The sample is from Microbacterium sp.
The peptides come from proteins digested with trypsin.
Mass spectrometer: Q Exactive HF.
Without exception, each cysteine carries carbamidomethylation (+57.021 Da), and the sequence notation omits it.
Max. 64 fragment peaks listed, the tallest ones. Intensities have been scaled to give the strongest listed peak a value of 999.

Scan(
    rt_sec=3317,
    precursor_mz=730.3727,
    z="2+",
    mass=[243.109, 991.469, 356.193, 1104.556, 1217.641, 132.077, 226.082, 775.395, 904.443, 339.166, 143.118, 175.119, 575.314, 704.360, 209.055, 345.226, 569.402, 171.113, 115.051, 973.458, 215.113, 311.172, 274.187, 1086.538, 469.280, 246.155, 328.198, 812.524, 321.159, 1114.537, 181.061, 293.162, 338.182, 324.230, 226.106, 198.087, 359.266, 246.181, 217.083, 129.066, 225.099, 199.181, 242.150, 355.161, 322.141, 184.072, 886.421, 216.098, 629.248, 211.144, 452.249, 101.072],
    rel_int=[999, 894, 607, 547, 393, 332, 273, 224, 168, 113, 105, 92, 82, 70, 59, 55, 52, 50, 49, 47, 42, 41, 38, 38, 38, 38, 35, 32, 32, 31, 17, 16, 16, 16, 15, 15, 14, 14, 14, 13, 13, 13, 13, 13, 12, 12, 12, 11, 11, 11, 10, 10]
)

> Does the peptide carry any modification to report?
Nope.

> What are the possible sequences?
NQLISEAETEVAR
Probability correct: 0.99

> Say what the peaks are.
* 101.07 = imm. Q
* 143.12 = internal VA-CO
* 171.11 = internal VA
* 175.12 = y1
* 215.11 = a2
* 217.08 = internal SE
* 225.10 = b2-H2O
* 226.08 = b2-NH3
* 242.15 = internal QL
* 243.11 = b2
* 246.16 = y2
* 328.20 = a3
* 338.18 = b3-H2O
* 339.17 = b3-NH3
* 345.23 = y3
* 356.19 = b3
* 452.25 = b4-NH3
* 469.28 = b4
* 575.31 = y5
* 704.36 = y6
* 775.40 = y7
* 886.42 = y8-H2O
* 904.44 = y8
* 973.46 = y9-H2O
* 991.47 = y9
* 1086.54 = y10-H2O
* 1104.56 = y10
* 1217.64 = y11

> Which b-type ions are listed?
b2, b3 and b4.

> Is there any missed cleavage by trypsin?
Zero missed sites.

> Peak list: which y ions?
y1, y2, y3, y5, y6, y7, y8, y9, y10 and y11.